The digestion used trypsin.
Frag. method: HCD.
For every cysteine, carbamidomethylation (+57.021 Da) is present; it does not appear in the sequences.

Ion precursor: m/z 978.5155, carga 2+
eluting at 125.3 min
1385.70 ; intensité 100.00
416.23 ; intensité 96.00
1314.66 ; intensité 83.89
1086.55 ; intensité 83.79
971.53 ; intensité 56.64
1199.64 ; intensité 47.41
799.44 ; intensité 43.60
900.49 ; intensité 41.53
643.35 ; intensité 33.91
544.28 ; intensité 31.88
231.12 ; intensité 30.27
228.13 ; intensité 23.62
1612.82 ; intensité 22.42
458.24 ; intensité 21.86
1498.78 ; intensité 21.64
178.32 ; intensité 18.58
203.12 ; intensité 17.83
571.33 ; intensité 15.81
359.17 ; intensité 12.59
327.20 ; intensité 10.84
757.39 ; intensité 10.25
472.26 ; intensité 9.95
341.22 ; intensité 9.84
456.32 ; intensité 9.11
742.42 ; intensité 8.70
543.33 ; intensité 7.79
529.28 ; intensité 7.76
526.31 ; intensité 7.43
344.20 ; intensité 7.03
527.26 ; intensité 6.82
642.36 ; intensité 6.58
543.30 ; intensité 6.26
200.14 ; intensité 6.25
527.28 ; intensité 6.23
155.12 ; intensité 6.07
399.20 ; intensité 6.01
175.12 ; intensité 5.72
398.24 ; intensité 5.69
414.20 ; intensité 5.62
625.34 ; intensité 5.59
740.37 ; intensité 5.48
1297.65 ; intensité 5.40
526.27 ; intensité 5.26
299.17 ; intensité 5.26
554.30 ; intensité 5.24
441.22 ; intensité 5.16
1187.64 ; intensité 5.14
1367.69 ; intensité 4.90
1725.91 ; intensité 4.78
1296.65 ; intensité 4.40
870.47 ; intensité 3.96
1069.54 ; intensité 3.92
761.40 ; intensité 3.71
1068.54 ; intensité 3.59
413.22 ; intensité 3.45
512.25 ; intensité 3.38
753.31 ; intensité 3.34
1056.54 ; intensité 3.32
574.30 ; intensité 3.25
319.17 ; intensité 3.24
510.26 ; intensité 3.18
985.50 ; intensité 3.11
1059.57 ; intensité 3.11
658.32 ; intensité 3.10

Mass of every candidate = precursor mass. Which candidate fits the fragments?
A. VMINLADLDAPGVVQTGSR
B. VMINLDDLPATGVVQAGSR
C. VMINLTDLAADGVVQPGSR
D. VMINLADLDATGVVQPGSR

D, VMINLADLDATGVVQPGSR. Compare the matched b and y ions: 20 for A, 10 for B, 19 for C and 25 for D.

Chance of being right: 99%
Annotated peaks:
175.12  y1
200.14  internal-IN-CO
203.12  a2
228.13  internal-IN
231.12  b2
299.17  internal-NLA
319.17  y3
327.20  internal-VVQ
341.22  internal-INL
344.20  b3
359.17  internal-MIN
399.20  y4-NH3
414.20  internal-NLAD
416.23  y4
441.22  b4-NH3
458.24  b4
472.26  internal-MINL
526.27  y5-H2O
527.26  y5-NH3
543.33  a5
544.28  y5
554.30  b5-NH3
571.33  b5
625.34  b6-NH3
642.36  b6
643.35  y6
740.37  b7-NH3
742.42  y7
757.39  b7
799.44  y8
870.47  b8
900.49  y9
971.53  y10
985.50  b9
1056.54  b10
1068.54  y11-H2O
1069.54  y11-H2O iso1
1086.55  y11
1199.64  y12
1296.65  b13-NH3
1297.65  y13-NH3
1314.66  y13
1367.69  y14-H2O
1385.70  y14
1498.78  y15
1612.82  y16
1725.91  y17